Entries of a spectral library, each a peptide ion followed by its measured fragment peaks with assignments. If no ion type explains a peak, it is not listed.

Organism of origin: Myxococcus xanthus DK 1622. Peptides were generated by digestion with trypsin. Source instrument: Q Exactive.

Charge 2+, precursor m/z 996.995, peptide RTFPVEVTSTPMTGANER
• ion at 157.109, 9 = y1-H2O
• ion at 158.092, 2 = y1-NH3
• ion at 175.119, 44 = y1
• ion at 241.130, 4 = b2-NH3
• ion at 258.157, 3 = b2
• ion at 304.162, 3 = y2
• ion at 401.178, 6 = y3-NH3
• ion at 405.225, 8 = b3
• ion at 647.311, 2 = y6
• ion at 713.369, 3 = b6-NH3
• ion at 730.388, 14 = b6
• ion at 829.461, 7 = b7
• ion at 858.380, 8 = y8-NH3
• ion at 875.409, 9 = y8
• ion at 987.996, 28 = p-H2O++
• ion at 988.482, 100 = p-NH3++
• ion at 1090.594, 3 = a10
• ion at 1118.585, 12 = b10
• ion at 1164.542, 7 = y11
• ion at 1263.608, 13 = y12
• ion at 1346.684, 8 = b12
• ion at 1392.643, 3 = y13
• ion at 1588.763, 14 = y15
• ion at 1836.878, 11 = y17
Confidence: 99%

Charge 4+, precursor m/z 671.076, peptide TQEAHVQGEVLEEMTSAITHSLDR
• ion at 185.165, 13 = internal VL-CO
• ion at 187.071, 15 = internal GE
• ion at 187.144, 7 = internal IT-CO
• ion at 201.124, 21 = internal SL
• ion at 205.100, 8 = internal MT-CO
• ion at 213.086, 12 = b2-NH3
• ion at 213.160, 15 = internal VL
• ion at 215.139, 27 = internal IT
• ion at 230.113, 41 = b2
• ion at 233.095, 13 = internal MT
• ion at 241.081, 13 = internal EE-H2O
• ion at 243.134, 35 = internal LE
• ion at 259.093, 25 = internal EE
• ion at 338.146, 14 = internal EAH
• ion at 372.178, 15 = internal LEE
• ion at 456.748, 14 = y8++
• ion at 481.720, 6 = b9-H2O++
• ion at 490.264, 30 = y4
• ion at 490.725, 36 = b9++
• ion at 500.262, 25 = y9++
• ion at 539.257, 6 = a5
• ion at 540.261, 18 = b10++
• ion at 550.790, 40 = y10++
• ion at 567.252, 16 = b5
• ion at 616.308, 35 = y11++
• ion at 627.320, 47 = y5
• ion at 666.321, 24 = b6
• ion at 680.831, 23 = y12++
• ion at 681.330, 24 = y12++ iso1
• ion at 728.369, 100 = y6
• ion at 736.349, 17 = y13-H2O++
• ion at 745.348, 37 = y13++
• ion at 794.382, 15 = b7
• ion at 801.893, 19 = y14++
• ion at 802.401, 20 = y14++ iso1
• ion at 841.456, 47 = y7
• ion at 851.410, 18 = b8
• ion at 912.492, 31 = y8
• ion at 980.442, 72 = b9
• ion at 999.525, 46 = y9
• ion at 1079.506, 51 = b10
• ion at 1100.572, 43 = y10
• ion at 1231.604, 18 = y11
• ion at 1360.654, 7 = y12
Confidence: 99%

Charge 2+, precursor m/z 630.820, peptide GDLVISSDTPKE
• ion at 173.056, 6 = b2
• ion at 185.165, 22 = internal LV-CO
• ion at 201.124, 5 = internal IS
• ion at 213.160, 13 = internal LV
• ion at 226.155, 45 = internal PK
• ion at 258.146, 15 = a3
• ion at 276.156, 11 = y2
• ion at 286.140, 100 = b3
• ion at 357.214, 16 = a4
• ion at 373.209, 58 = y3
• ion at 385.208, 24 = b4
• ion at 391.145, 4 = internal SSDT
• ion at 474.256, 12 = y4
• ion at 622.302, 5 = p-NH3++
• ion at 676.317, 9 = y6
• ion at 763.346, 45 = y7
• ion at 858.415, 6 = y8-H2O
• ion at 876.431, 65 = y8
• ion at 975.502, 14 = y9
Confidence: 99%